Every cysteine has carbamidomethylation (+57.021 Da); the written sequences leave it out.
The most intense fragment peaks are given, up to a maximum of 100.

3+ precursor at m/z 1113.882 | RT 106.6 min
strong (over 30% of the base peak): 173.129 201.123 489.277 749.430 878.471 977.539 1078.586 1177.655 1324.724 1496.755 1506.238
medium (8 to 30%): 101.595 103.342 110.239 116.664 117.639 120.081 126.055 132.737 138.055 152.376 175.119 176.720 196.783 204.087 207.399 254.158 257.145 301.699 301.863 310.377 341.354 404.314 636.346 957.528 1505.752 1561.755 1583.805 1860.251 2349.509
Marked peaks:
y1: 175.119
y5: 489.277
y6: 636.346
y7: 749.430
y8: 878.471
y9: 977.539
y10: 1078.586
y11: 1177.655
y12: 1324.724
y15: 1583.805
b2: 201.123
y30-NH3++: 1561.755
a2: 173.129
Imm-F: 120.081
Proposed peptide: TVEPSGLLFHTQM[Oxidation]GGGQSGDFVTVELFGGSLR
P(correct): 0.90
Mods: oxidation on M13
Monoisotopic mass: 3338.6241 Da
Matched intensity: 61%
Backbone bonds with an ion: 11 of 31
Protein match: Contactin-associated protein-like 2 (Cntnap2, A0A2B4SVV2)
Position in protein: 57-88
Order not shown by the fragments: T1-V2, E3-Q17, S18-D20, G28-L31

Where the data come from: Sample from Stylophora pistillata. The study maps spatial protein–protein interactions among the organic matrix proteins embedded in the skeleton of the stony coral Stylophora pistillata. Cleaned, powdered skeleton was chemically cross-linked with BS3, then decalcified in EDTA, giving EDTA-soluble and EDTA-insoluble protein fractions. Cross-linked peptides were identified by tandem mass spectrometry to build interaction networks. Sample conditions: material: skeleton (cleaned skeletal powder); treatment: BS3 cross-linking; extract: EDTA-soluble skeletal organic matrix. Proteins were digested with trypsin. Instrument used: Q Exactive HF.